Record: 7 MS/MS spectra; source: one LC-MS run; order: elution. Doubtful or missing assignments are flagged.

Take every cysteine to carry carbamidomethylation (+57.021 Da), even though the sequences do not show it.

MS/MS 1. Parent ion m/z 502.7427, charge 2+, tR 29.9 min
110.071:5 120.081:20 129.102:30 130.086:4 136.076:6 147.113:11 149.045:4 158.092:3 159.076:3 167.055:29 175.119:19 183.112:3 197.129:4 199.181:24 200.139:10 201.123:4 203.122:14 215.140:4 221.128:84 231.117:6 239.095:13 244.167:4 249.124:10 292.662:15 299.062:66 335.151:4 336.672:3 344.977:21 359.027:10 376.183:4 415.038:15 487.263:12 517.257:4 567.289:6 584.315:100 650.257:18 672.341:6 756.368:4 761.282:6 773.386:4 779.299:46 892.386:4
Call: TFGDPPSQR (70%); else other (30%)
Marked peaks: 175.119 is y1, 487.263 is y4, 584.315 is y5, 292.662 is y5^2, 756.368 is y7, 249.124 is b2, 158.092 is y1-NH3, 567.289 is y5-NH3, 221.128 is a2, 120.081 is imm(F)

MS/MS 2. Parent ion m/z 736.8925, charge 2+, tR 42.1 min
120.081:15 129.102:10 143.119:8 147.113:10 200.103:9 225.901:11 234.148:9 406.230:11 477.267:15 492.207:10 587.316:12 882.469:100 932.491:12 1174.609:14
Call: VAQNGADQIVATASK (90%)
PTMs: none; Molecular formula: C61H105N19O23; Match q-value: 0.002; From protein: Ribosome biogenesis protein WDR12 homolog (A0A3Q7FX42); Residues whose order the peaks leave open: V1-Q3, N4-V10, T12-A13
Marked peaks: 147.113 is y1, 234.148 is y2, 406.230 is y4, 477.267 is y5, 1174.609 is y12, 129.102 is y1-H2O, 143.119 is a2

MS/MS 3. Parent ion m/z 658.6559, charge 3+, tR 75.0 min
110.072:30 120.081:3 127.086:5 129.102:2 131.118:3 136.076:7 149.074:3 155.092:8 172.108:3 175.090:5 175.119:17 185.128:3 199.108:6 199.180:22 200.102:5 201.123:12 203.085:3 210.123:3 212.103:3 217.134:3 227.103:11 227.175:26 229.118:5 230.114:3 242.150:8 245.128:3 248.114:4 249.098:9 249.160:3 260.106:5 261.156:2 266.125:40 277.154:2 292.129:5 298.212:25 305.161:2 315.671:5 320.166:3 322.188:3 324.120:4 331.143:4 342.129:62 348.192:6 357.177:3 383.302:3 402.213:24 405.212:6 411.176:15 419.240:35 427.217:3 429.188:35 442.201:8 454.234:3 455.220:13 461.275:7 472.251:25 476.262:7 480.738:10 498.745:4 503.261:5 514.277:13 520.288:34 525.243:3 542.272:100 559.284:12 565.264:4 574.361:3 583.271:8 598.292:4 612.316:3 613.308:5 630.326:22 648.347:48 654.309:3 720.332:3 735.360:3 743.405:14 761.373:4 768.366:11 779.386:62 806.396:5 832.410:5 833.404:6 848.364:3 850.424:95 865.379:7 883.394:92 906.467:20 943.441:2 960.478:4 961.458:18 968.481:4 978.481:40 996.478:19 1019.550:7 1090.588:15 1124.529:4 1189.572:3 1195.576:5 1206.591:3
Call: HQYLPEDLQAMQTPFR (99%)
PTMs: none; Molecular formula: C88H132N24O26S; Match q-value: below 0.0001; From protein: Cytochrome b-c1 complex subunit 7 (LOC101262441, A0A3Q7IKC4); Residues whose order the peaks leave open: H1-Q2
Marked peaks: 175.119 is y1, 322.188 is y2, 419.240 is y3, 210.123 is y3^2, 520.288 is y4, 648.347 is y5, 779.386 is y6, 850.424 is y7, 978.481 is y8, 1206.591 is y10, 266.125 is b2, 429.188 is b3, 542.272 is b4, 320.166 is b5^2, 768.366 is b6, 883.394 is b7, 442.201 is b7^2, 996.478 is b8, 498.745 is b8^2, 1124.529 is b9, 1195.576 is b10, 598.292 is b10^2, 305.161 is y2-NH3, 402.213 is y3-NH3, 503.261 is y4-NH3, 315.671 is y5-H2O^2, 761.373 is y6-H2O, 832.410 is y7-H2O, 833.404 is y7-NH3, 960.478 is y8-H2O, 961.458 is y8-NH3, 480.738 is y8-H2O^2, 1189.572 is y10-NH3, 248.114 is b2-H2O, 249.098 is b2-NH3, 411.176 is b3-H2O, 525.243 is b4-NH3, 865.379 is b7-H2O, 514.277 is a4, 968.481 is a8, 172.108 is int(QA-CO), 175.090 is int(AM-CO), 199.108 is int(TP), 200.102 is int(QA), 201.123 is int(DL-CO), 203.085 is int(AM), 212.103 is int(QT-H2O), 217.134 is int(PF-CO), 227.103 is int(PE), 229.118 is int(DL), 230.114 is int(QT), 242.150 is int(LQ), 245.128 is int(PF), 249.160 is int(YL-CO), 260.106 is int(MQ), 277.154 is int(YL), 292.129 is int(QY), 324.120 is int(PED-H2O), 331.143 is int(QAM), 342.129 is int(PED), 357.177 is int(DLQ), 405.212 is int(QYL), 583.271 is int(PEDLQ), 654.309 is int(PEDLQA), 110.072 is imm(H), 120.081 is imm(F), 136.076 is imm(Y)
Another precursor seems to contribute: LLALYLASPNNK (2+), giving 227.175 is b2, 261.156 is y2, 298.212 is b3, 472.251 is y4, 559.284 is y5, 574.361 is b5, 743.405 is y7, 906.467 is y8, 1019.550 is y9, 1090.588 is y10

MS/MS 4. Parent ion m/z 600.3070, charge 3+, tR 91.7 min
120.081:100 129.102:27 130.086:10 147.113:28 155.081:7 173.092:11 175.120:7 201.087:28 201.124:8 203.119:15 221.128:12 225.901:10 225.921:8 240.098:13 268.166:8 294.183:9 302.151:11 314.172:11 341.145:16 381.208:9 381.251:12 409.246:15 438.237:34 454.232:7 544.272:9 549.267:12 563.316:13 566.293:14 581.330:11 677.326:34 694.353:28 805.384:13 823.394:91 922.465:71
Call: EALLATFMVEQQGSFK (99%)
PTMs: none; Molecular formula: C81H127N19O25S; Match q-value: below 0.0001; From protein: Threonine dehydratase 2 biosynthetic, chloroplastic (TD2, P25306); Residues whose order the peaks leave open: E1-A2, L4-M8, G13-S14
Marked peaks: 147.113 is y1, 294.183 is y2, 438.237 is y4, 566.293 is y5, 694.353 is y6, 823.394 is y7, 922.465 is y8, 201.087 is b2, 314.172 is b3, 129.102 is y1-H2O, 130.086 is y1-NH3, 549.267 is y5-NH3, 677.326 is y6-NH3, 805.384 is y7-H2O, 409.246 is b4-H2O, 581.330 is b6-H2O, 173.092 is a2, 120.081 is imm(F)

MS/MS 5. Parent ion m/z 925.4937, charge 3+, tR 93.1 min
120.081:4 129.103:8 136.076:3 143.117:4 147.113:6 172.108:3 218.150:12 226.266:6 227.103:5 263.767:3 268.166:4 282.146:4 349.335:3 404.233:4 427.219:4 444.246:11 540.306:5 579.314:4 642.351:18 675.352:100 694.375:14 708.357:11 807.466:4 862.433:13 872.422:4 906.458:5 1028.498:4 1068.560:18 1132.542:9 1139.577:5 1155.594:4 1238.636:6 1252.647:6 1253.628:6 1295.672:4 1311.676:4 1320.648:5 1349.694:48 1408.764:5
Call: unassigned

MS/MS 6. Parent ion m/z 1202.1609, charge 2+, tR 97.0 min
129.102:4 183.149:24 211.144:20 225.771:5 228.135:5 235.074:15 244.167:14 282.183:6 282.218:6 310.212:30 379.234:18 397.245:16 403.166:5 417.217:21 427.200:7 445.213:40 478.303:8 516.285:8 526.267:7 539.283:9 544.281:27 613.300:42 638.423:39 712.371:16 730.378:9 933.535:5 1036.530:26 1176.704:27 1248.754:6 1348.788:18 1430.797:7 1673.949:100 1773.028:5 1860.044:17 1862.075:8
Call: M(+15.99)SPIVSVPDITAPVENVPAILPK (90%)
PTMs: oxidation on M1; Molecular formula: C109H183N25O33S; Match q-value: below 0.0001; From protein: Threonine dehydratase 2 biosynthetic, chloroplastic (TD2, P25306); Residues whose order the peaks leave open: M1-S2, P3-I4, P8-I10, T11-A12, P13-V17, P18-L21, P22-K23
Marked peaks: 244.167 is y2, 638.423 is y6, 1176.704 is y11, 1348.788 is y13, 1673.949 is y16, 1773.028 is y17, 1860.044 is y18, 235.074 is b2, 445.213 is b4, 544.281 is b5, 730.378 is b7, 129.102 is y1-H2O, 427.200 is b4-H2O, 526.267 is b5-H2O, 613.300 is b6-H2O, 712.371 is b7-H2O, 417.217 is a4, 516.285 is a5, 183.149 is int(PI-CO), 211.144 is int(PI), 282.183 is int(PAI), 310.212 is int(PIV), 397.245 is int(SPIV), 539.283 is int(PVENV)

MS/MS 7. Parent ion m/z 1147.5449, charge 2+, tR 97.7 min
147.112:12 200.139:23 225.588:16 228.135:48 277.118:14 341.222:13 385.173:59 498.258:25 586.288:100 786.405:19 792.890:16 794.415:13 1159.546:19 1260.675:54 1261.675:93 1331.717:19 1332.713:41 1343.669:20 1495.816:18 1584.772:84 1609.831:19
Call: unknown

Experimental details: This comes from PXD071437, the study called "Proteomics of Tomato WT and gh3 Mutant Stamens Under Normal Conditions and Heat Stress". This one is from Solanum lycopersicum. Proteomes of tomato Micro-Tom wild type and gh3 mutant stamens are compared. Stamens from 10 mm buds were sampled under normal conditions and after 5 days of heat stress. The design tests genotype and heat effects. Sample conditions: strain: Micro-Tom; material: stamens from 10 mm floral buds. Cleavage enzyme: trypsin. Tandem mass spectra were obtained on Q Exactive.